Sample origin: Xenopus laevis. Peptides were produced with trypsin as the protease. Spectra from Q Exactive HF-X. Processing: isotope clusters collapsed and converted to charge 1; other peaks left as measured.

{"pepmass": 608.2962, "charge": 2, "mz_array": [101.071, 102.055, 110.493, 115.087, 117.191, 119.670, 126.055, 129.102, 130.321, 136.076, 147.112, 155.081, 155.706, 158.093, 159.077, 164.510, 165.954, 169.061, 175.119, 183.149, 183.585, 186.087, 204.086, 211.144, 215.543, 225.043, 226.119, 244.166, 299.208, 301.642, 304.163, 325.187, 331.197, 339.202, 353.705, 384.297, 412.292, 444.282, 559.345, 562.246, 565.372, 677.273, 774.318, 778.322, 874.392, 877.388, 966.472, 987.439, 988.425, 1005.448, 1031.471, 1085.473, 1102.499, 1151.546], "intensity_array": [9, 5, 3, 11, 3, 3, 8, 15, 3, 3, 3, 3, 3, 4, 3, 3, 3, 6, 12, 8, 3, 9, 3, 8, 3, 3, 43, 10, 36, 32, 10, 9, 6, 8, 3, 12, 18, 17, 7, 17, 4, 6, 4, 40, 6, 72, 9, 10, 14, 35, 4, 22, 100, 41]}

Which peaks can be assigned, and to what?
175.12: y1 +R; 304.16: y2 +E; 562.25: y4 +EE; 677.27: y5 +D; 778.32: y6 +T; 877.39: y7 +V; 1005.45: y8 +Q; 1102.50: y9 +P; 211.14: b2 +IP; 339.20: b3 +Q; 158.09: y1-NH3; 987.44: y8-H2O; 988.43: y8-NH3; 1085.47: y9-NH3; 183.15: a2; 226.12: internal PQ; 325.19: internal PQV; 101.07: imm(Q); 102.06: imm(E)

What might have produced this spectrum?
IPQVTDEEER
Certainty: 99%
Not ruled out: none found